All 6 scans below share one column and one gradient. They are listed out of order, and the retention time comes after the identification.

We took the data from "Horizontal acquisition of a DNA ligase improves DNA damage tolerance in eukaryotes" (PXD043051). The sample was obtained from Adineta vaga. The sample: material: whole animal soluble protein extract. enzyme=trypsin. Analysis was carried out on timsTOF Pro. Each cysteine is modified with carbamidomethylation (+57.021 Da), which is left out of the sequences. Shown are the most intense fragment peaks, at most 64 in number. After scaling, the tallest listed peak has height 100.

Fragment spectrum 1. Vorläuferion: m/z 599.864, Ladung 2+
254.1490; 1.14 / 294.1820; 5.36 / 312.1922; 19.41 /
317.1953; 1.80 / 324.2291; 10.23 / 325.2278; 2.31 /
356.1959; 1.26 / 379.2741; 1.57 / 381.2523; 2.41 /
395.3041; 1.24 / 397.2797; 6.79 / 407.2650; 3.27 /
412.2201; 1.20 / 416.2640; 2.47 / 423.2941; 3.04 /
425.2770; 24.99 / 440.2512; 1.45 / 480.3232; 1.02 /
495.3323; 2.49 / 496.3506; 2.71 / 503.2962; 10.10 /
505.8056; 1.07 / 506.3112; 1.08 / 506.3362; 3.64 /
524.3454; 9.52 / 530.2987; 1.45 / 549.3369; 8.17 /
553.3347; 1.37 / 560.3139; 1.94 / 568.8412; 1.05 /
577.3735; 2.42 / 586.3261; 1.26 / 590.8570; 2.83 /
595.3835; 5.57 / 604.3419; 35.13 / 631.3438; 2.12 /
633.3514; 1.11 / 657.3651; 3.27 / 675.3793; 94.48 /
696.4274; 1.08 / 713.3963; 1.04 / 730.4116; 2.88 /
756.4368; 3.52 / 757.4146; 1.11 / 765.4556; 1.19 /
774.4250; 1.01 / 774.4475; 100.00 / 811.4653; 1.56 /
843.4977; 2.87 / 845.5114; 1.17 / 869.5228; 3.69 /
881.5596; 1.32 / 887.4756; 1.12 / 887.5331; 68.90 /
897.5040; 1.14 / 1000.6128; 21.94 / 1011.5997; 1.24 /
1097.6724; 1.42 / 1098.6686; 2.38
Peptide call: TPILVATSVAAR (prob. 0.99)
Labelled peaks:
254.1490; 1.14 n/a / 294.1820; 5.36 b3-18 / 312.1922; 19.41 b3 /
317.1953; 1.80 y3 / 324.2291; 10.23 int(PIL) / 325.2278; 2.31 n/a /
356.1959; 1.26 n/a / 379.2741; 1.57 n/a / 381.2523; 2.41 n/a /
395.3041; 1.24 n/a / 397.2797; 6.79 a4 / 407.2650; 3.27 b4-18 /
412.2201; 1.20 n/a / 416.2640; 2.47 y4 / 423.2941; 3.04 int(PILV) /
425.2770; 24.99 b4 / 440.2512; 1.45 n/a / 480.3232; 1.02 n/a /
495.3323; 2.49 n/a / 496.3506; 2.71 a5 / 503.2962; 10.10 y5 /
505.8056; 1.07 n/a / 506.3112; 1.08 n/a / 506.3362; 3.64 b5-18 /
524.3454; 9.52 b5 / 530.2987; 1.45 n/a / 549.3369; 8.17 y11^2 /
553.3347; 1.37 n/a / 560.3139; 1.94 n/a / 568.8412; 1.05 n/a /
577.3735; 2.42 b6-18 / 586.3261; 1.26 y6-18 / 590.8570; 2.83 p-18^2 /
595.3835; 5.57 b6 / 604.3419; 35.13 y6 / 631.3438; 2.12 n/a /
633.3514; 1.11 n/a / 657.3651; 3.27 y7-18 / 675.3793; 94.48 y7 /
696.4274; 1.08 b7 / 713.3963; 1.04 n/a / 730.4116; 2.88 n/a /
756.4368; 3.52 y8-18 / 757.4146; 1.11 y8-17 / 765.4556; 1.19 b8-18 /
774.4250; 1.01 n/a / 774.4475; 100.00 y8 / 811.4653; 1.56 n/a /
843.4977; 2.87 n/a / 845.5114; 1.17 n/a / 869.5228; 3.69 y9-18 /
881.5596; 1.32 n/a / 887.4756; 1.12 n/a / 887.5331; 68.90 y9 /
897.5040; 1.14 n/a / 1000.6128; 21.94 y10 / 1011.5997; 1.24 n/a /
1097.6724; 1.42 y11 / 1098.6686; 2.38 n/a
RT (min): 44.3

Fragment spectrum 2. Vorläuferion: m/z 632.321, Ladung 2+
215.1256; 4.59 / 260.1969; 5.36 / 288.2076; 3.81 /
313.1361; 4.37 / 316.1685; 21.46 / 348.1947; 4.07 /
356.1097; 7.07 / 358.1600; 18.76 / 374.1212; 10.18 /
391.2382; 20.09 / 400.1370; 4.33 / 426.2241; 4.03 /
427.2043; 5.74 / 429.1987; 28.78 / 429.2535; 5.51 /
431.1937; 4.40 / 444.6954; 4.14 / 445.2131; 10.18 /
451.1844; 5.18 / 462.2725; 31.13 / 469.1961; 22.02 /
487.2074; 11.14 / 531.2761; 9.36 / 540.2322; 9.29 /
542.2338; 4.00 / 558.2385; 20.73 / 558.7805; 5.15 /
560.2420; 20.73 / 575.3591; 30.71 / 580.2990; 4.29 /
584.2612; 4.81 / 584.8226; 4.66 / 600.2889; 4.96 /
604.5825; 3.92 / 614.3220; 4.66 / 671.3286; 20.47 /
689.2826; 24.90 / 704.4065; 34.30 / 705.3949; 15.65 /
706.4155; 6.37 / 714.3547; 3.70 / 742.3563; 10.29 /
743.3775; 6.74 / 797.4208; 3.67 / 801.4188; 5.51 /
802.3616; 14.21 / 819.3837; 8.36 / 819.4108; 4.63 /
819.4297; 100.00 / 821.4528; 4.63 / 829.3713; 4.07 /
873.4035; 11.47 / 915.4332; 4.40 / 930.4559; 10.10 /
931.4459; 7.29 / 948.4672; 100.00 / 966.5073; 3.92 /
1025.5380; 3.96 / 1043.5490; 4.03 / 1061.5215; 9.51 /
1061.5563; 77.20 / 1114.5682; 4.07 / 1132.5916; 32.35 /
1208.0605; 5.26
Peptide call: MALEDELAMLK (prob. 0.99)
Labelled peaks:
215.1256; 4.59 n/a / 260.1969; 5.36 y2 / 288.2076; 3.81 n/a /
313.1361; 4.37 n/a / 316.1685; 21.46 b3 / 348.1947; 4.07 n/a /
356.1097; 7.07 int(EDE-18) / 358.1600; 18.76 int(LED) / 374.1212; 10.18 int(EDE) /
391.2382; 20.09 y3 / 400.1370; 4.33 n/a / 426.2241; 4.03 n/a /
427.2043; 5.74 b4-18 / 429.1987; 28.78 int(ALED) / 429.2535; 5.51 int(LAML) /
431.1937; 4.40 n/a / 444.6954; 4.14 n/a / 445.2131; 10.18 b4 /
451.1844; 5.18 n/a / 462.2725; 31.13 y4 / 469.1961; 22.02 n/a /
487.2074; 11.14 int(LEDE) / 531.2761; 9.36 y9^2 / 540.2322; 9.29 n/a /
542.2338; 4.00 b5-18 / 558.2385; 20.73 n/a / 558.7805; 5.15 n/a /
560.2420; 20.73 b5 / 575.3591; 30.71 y5 / 580.2990; 4.29 n/a /
584.2612; 4.81 n/a / 584.8226; 4.66 n/a / 600.2889; 4.96 n/a /
604.5825; 3.92 n/a / 614.3220; 4.66 n/a / 671.3286; 20.47 n/a /
689.2826; 24.90 b6 / 704.4065; 34.30 y6 / 705.3949; 15.65 n/a /
706.4155; 6.37 n/a / 714.3547; 3.70 n/a / 742.3563; 10.29 n/a /
743.3775; 6.74 n/a / 797.4208; 3.67 n/a / 801.4188; 5.51 y7-18 /
802.3616; 14.21 b7 / 819.3837; 8.36 n/a / 819.4108; 4.63 n/a /
819.4297; 100.00 y7 / 821.4528; 4.63 n/a / 829.3713; 4.07 n/a /
873.4035; 11.47 b8 / 915.4332; 4.40 n/a / 930.4559; 10.10 y8-18 /
931.4459; 7.29 y8-17 / 948.4672; 100.00 y8 / 966.5073; 3.92 n/a /
1025.5380; 3.96 n/a / 1043.5490; 4.03 y9-18 / 1061.5215; 9.51 n/a /
1061.5563; 77.20 y9 / 1114.5682; 4.07 n/a / 1132.5916; 32.35 y10 /
1208.0605; 5.26 n/a
RT (min): 74.7

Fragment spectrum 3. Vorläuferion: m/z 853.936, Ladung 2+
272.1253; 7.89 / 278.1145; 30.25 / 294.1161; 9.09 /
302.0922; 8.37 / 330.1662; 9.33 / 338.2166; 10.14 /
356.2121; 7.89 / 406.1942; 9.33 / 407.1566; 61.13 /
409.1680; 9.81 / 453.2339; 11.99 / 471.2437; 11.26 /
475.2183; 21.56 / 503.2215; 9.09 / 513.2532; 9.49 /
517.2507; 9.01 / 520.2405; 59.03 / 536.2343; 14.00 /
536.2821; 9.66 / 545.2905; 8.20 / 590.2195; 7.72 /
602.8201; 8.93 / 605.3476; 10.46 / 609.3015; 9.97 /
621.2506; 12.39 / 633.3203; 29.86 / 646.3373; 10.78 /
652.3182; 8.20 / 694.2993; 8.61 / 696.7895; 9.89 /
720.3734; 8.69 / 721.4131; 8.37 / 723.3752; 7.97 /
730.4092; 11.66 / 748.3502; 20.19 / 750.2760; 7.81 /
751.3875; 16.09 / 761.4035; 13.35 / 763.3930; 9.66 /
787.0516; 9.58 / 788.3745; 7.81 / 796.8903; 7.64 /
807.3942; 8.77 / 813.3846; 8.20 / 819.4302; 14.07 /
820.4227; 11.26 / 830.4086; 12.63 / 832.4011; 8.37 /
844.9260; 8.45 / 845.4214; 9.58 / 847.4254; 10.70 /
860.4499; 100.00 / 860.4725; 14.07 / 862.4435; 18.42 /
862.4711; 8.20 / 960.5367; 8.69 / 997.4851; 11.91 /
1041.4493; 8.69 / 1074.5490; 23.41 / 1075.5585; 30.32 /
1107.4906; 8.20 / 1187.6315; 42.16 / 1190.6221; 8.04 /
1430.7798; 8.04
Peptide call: NYELLDVPGFDSPIK (prob. 0.99)
Labelled peaks:
272.1253; 7.89 n/a / 278.1145; 30.25 b2 / 294.1161; 9.09 n/a /
302.0922; 8.37 n/a / 330.1662; 9.33 n/a / 338.2166; 10.14 n/a /
356.2121; 7.89 n/a / 406.1942; 9.33 int(YEL) / 407.1566; 61.13 b3 /
409.1680; 9.81 n/a / 453.2339; 11.99 n/a / 471.2437; 11.26 int(ELLD) /
475.2183; 21.56 n/a / 503.2215; 9.09 b4-17 / 513.2532; 9.49 n/a /
517.2507; 9.01 n/a / 520.2405; 59.03 b4 / 536.2343; 14.00 n/a /
536.2821; 9.66 n/a / 545.2905; 8.20 n/a / 590.2195; 7.72 n/a /
602.8201; 8.93 n/a / 605.3476; 10.46 n/a / 609.3015; 9.97 n/a /
621.2506; 12.39 n/a / 633.3203; 29.86 b5 / 646.3373; 10.78 n/a /
652.3182; 8.20 n/a / 694.2993; 8.61 n/a / 696.7895; 9.89 n/a /
720.3734; 8.69 n/a / 721.4131; 8.37 n/a / 723.3752; 7.97 n/a /
730.4092; 11.66 n/a / 748.3502; 20.19 b6 / 750.2760; 7.81 n/a /
751.3875; 16.09 n/a / 761.4035; 13.35 n/a / 763.3930; 9.66 y7 /
787.0516; 9.58 n/a / 788.3745; 7.81 n/a / 796.8903; 7.64 n/a /
807.3942; 8.77 n/a / 813.3846; 8.20 n/a / 819.4302; 14.07 a7 /
820.4227; 11.26 n/a / 830.4086; 12.63 n/a / 832.4011; 8.37 n/a /
844.9260; 8.45 p-18^2 / 845.4214; 9.58 p-17^2 / 847.4254; 10.70 b7 /
860.4499; 100.00 y8 / 860.4725; 14.07 n/a / 862.4435; 18.42 n/a /
862.4711; 8.20 n/a / 960.5367; 8.69 n/a / 997.4851; 11.91 n/a /
1041.4493; 8.69 n/a / 1074.5490; 23.41 y10 / 1075.5585; 30.32 y10 iso1 /
1107.4906; 8.20 n/a / 1187.6315; 42.16 y11 / 1190.6221; 8.04 n/a /
1430.7798; 8.04 n/a
RT (min): 83.3

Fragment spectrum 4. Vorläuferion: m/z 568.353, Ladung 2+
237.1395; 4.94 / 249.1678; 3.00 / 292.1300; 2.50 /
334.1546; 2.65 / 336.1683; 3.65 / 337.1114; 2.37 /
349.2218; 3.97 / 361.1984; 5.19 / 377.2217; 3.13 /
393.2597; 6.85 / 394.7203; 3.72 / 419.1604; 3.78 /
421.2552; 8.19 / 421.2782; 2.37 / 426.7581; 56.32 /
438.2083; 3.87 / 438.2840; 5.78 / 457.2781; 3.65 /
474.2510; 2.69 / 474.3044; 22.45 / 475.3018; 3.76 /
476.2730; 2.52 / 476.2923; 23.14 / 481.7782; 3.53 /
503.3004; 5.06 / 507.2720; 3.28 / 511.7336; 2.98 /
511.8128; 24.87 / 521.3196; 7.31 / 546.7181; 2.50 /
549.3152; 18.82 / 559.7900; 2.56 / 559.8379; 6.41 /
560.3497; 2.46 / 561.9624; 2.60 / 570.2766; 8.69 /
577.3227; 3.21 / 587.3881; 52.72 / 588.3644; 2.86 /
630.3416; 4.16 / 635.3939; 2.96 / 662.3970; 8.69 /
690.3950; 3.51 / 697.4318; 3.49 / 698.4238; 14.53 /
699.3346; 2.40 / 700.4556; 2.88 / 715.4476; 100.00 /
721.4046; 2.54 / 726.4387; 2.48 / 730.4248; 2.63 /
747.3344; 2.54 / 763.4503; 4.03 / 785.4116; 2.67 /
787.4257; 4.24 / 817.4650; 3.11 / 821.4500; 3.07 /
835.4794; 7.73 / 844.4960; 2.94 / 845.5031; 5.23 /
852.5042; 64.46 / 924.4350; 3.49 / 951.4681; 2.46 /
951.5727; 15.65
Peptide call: LAVHQLTVVR (prob. 0.99)
Labelled peaks:
237.1395; 4.94 n/a / 249.1678; 3.00 n/a / 292.1300; 2.50 n/a /
334.1546; 2.65 n/a / 336.1683; 3.65 n/a / 337.1114; 2.37 n/a /
349.2218; 3.97 y6-18^2 / 361.1984; 5.19 n/a / 377.2217; 3.13 n/a /
393.2597; 6.85 a4 / 394.7203; 3.72 n/a / 419.1604; 3.78 n/a /
421.2552; 8.19 b4 / 421.2782; 2.37 n/a / 426.7581; 56.32 y7^2 /
438.2083; 3.87 n/a / 438.2840; 5.78 n/a / 457.2781; 3.65 y4-17 /
474.2510; 2.69 n/a / 474.3044; 22.45 y4 / 475.3018; 3.76 n/a /
476.2730; 2.52 n/a / 476.2923; 23.14 y8^2 / 481.7782; 3.53 n/a /
503.3004; 5.06 y9-17^2 / 507.2720; 3.28 n/a / 511.7336; 2.98 n/a /
511.8128; 24.87 y9^2 / 521.3196; 7.31 a5 / 546.7181; 2.50 n/a /
549.3152; 18.82 b5 / 559.7900; 2.56 n/a / 559.8379; 6.41 p-17^2 /
560.3497; 2.46 n/a / 561.9624; 2.60 n/a / 570.2766; 8.69 n/a /
577.3227; 3.21 n/a / 587.3881; 52.72 y5 / 588.3644; 2.86 n/a /
630.3416; 4.16 n/a / 635.3939; 2.96 n/a / 662.3970; 8.69 b6 /
690.3950; 3.51 n/a / 697.4318; 3.49 y6-18 / 698.4238; 14.53 y6-17 /
699.3346; 2.40 n/a / 700.4556; 2.88 n/a / 715.4476; 100.00 y6 /
721.4046; 2.54 n/a / 726.4387; 2.48 n/a / 730.4248; 2.63 n/a /
747.3344; 2.54 n/a / 763.4503; 4.03 b7 / 785.4116; 2.67 n/a /
787.4257; 4.24 n/a / 817.4650; 3.11 n/a / 821.4500; 3.07 n/a /
835.4794; 7.73 y7-17 / 844.4960; 2.94 b8-18 / 845.5031; 5.23 b8-17 /
852.5042; 64.46 y7 / 924.4350; 3.49 n/a / 951.4681; 2.46 n/a /
951.5727; 15.65 y8
RT (min): 30.1

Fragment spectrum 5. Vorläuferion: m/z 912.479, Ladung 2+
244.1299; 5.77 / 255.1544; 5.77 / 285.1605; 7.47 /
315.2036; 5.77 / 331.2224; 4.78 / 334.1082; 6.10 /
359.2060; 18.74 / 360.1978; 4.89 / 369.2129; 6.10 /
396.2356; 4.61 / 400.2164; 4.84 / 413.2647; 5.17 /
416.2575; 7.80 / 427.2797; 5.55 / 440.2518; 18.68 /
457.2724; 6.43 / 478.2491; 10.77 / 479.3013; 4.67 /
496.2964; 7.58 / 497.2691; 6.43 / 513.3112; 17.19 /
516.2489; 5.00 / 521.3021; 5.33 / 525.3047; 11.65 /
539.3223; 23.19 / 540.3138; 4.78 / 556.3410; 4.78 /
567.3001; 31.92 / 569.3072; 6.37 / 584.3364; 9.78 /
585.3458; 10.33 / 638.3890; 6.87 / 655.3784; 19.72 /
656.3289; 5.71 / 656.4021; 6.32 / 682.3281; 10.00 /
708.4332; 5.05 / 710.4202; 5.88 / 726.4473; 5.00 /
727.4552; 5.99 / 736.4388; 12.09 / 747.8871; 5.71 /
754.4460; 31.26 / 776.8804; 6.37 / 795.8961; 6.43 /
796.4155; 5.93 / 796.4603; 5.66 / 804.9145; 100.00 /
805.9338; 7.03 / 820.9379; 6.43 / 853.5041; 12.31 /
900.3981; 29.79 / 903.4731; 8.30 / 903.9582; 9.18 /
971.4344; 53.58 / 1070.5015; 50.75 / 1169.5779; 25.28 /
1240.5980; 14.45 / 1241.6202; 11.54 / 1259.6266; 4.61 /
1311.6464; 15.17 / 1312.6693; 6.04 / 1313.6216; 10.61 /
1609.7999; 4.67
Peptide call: SKPSIAAVVASMDAHPSR (prob. 0.99)
Labelled peaks:
244.1299; 5.77 n/a / 255.1544; 5.77 n/a / 285.1605; 7.47 n/a /
315.2036; 5.77 n/a / 331.2224; 4.78 n/a / 334.1082; 6.10 int(SMD) /
359.2060; 18.74 y3 / 360.1978; 4.89 n/a / 369.2129; 6.10 int(PSIA) /
396.2356; 4.61 n/a / 400.2164; 4.84 b4 / 413.2647; 5.17 n/a /
416.2575; 7.80 n/a / 427.2797; 5.55 n/a / 440.2518; 18.68 int(PSIAA) /
457.2724; 6.43 n/a / 478.2491; 10.77 y4-18 / 479.3013; 4.67 n/a /
496.2964; 7.58 n/a / 497.2691; 6.43 n/a / 513.3112; 17.19 b5 /
516.2489; 5.00 n/a / 521.3021; 5.33 n/a / 525.3047; 11.65 n/a /
539.3223; 23.19 int(PSIAAV) / 540.3138; 4.78 n/a / 556.3410; 4.78 n/a /
567.3001; 31.92 y5 / 569.3072; 6.37 n/a / 584.3364; 9.78 b6 /
585.3458; 10.33 n/a / 638.3890; 6.87 n/a / 655.3784; 19.72 b7 /
656.3289; 5.71 y13^2 / 656.4021; 6.32 n/a / 682.3281; 10.00 y6 /
708.4332; 5.05 n/a / 710.4202; 5.88 n/a / 726.4473; 5.00 a8 /
727.4552; 5.99 n/a / 736.4388; 12.09 b8-18 / 747.8871; 5.71 n/a /
754.4460; 31.26 b8 / 776.8804; 6.37 n/a / 795.8961; 6.43 y16-18^2 /
796.4155; 5.93 n/a / 796.4603; 5.66 n/a / 804.9145; 100.00 y16^2 /
805.9338; 7.03 n/a / 820.9379; 6.43 n/a / 853.5041; 12.31 b9 /
900.3981; 29.79 y8 / 903.4731; 8.30 p-18^2 / 903.9582; 9.18 p-17^2 /
971.4344; 53.58 y9 / 1070.5015; 50.75 y10 / 1169.5779; 25.28 y11 /
1240.5980; 14.45 y12 / 1241.6202; 11.54 n/a / 1259.6266; 4.61 n/a /
1311.6464; 15.17 y13 / 1312.6693; 6.04 n/a / 1313.6216; 10.61 n/a /
1609.7999; 4.67 n/a
RT (min): 42.3

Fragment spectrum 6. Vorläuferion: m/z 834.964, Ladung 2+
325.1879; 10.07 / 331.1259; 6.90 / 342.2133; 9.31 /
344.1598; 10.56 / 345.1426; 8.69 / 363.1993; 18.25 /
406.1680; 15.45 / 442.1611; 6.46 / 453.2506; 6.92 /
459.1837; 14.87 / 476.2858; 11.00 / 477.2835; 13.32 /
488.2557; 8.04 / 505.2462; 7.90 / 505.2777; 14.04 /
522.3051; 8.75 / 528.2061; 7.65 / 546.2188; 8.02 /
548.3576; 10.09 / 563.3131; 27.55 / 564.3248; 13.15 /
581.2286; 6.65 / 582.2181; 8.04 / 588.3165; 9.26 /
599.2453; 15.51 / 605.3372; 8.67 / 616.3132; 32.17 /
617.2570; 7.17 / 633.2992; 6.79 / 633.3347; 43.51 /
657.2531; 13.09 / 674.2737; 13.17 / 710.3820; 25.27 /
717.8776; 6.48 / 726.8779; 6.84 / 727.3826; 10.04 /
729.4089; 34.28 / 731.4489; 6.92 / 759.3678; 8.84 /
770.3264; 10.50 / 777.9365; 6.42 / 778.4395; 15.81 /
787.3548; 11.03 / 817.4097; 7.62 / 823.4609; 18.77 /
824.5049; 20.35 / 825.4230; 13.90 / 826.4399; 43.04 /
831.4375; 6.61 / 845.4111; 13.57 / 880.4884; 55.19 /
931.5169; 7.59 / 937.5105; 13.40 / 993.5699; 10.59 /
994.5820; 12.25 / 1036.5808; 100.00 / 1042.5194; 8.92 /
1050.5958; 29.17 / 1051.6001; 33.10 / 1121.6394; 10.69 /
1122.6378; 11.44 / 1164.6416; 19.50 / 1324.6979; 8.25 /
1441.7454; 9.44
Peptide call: KVNYQPDYIFLLR (prob. 0.99)
Labelled peaks:
325.1879; 10.07 b3-17 / 331.1259; 6.90 n/a / 342.2133; 9.31 b3 /
344.1598; 10.56 n/a / 345.1426; 8.69 n/a / 363.1993; 18.25 n/a /
406.1680; 15.45 n/a / 442.1611; 6.46 n/a / 453.2506; 6.92 n/a /
459.1837; 14.87 n/a / 476.2858; 11.00 n/a / 477.2835; 13.32 a4 /
488.2557; 8.04 n/a / 505.2462; 7.90 n/a / 505.2777; 14.04 b4 /
522.3051; 8.75 n/a / 528.2061; 7.65 n/a / 546.2188; 8.02 n/a /
548.3576; 10.09 y4 / 563.3131; 27.55 n/a / 564.3248; 13.15 n/a /
581.2286; 6.65 n/a / 582.2181; 8.04 n/a / 588.3165; 9.26 n/a /
599.2453; 15.51 n/a / 605.3372; 8.67 a5 / 616.3132; 32.17 b5-17 /
617.2570; 7.17 n/a / 633.2992; 6.79 n/a / 633.3347; 43.51 b5 /
657.2531; 13.09 n/a / 674.2737; 13.17 n/a / 710.3820; 25.27 n/a /
717.8776; 6.48 n/a / 726.8779; 6.84 n/a / 727.3826; 10.04 n/a /
729.4089; 34.28 n/a / 731.4489; 6.92 n/a / 759.3678; 8.84 n/a /
770.3264; 10.50 n/a / 777.9365; 6.42 n/a / 778.4395; 15.81 n/a /
787.3548; 11.03 n/a / 817.4097; 7.62 n/a / 823.4609; 18.77 n/a /
824.5049; 20.35 y6 / 825.4230; 13.90 n/a / 826.4399; 43.04 p-17^2 /
831.4375; 6.61 n/a / 845.4111; 13.57 b7 / 880.4884; 55.19 n/a /
931.5169; 7.59 n/a / 937.5105; 13.40 n/a / 993.5699; 10.59 n/a /
994.5820; 12.25 n/a / 1036.5808; 100.00 y8 / 1042.5194; 8.92 n/a /
1050.5958; 29.17 n/a / 1051.6001; 33.10 n/a / 1121.6394; 10.69 n/a /
1122.6378; 11.44 n/a / 1164.6416; 19.50 y9 / 1324.6979; 8.25 n/a /
1441.7454; 9.44 y11
RT (min): 66.9